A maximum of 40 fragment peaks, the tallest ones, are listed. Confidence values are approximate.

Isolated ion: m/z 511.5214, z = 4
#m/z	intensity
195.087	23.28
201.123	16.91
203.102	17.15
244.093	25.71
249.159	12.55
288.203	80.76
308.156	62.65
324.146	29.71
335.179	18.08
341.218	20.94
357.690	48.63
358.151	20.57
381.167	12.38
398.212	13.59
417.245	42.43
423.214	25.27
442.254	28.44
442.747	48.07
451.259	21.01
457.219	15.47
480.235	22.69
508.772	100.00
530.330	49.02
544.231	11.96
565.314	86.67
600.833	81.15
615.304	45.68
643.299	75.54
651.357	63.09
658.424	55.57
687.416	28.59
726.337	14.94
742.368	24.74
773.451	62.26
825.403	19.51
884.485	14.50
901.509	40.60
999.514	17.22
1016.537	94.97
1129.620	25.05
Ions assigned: 195.09 -> int. HG, 201.12 -> int. VT, 203.10 -> b3-H2O 2+, 244.09 -> int. DQ, 288.20 -> y2, 324.15 -> int. WH, 358.15 -> int. HGY, 381.17 -> int. WHG, 417.25 -> y3, 423.21 -> b3, 442.25 -> y7-H2O 2+, 442.75 -> y7-NH3 2+, 451.26 -> y7 2+, 457.22 -> int. HGYV, 480.24 -> b4, 508.77 -> y8 2+, 530.33 -> y4, 544.23 -> int. WHGY, 565.31 -> y9 2+, 600.83 -> y10 2+, 615.30 -> a5, 643.30 -> b5, 651.36 -> y11 2+, 658.42 -> y5, 742.37 -> b6, 773.45 -> y6, 825.40 -> b7-H2O, 884.49 -> y7-NH3, 901.51 -> y7, 999.51 -> y8-NH3, 1016.54 -> y8, 1129.62 -> y9
Peptide matches:
1. VWHGYVTAIDQDKIELR (prob. 99%)
Calculated monoisotopic mass: 2042.0585 Da
Share of listed intensity explained: 86%
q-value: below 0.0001
From protein: Uncharacterized protein (CT1445, Q8KCH6)
Location: 33-49
Organism: Chlorobaculum tepidum
Observed mass: 2042.056 Da

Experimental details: Organism(s): Chlorobaculum tepidum TLS. Recorded for this sample: material: whole cell lysate; time: 20 hours post incubation. The digest was prepared with trypsin. MS/MS fragmentation: HCD.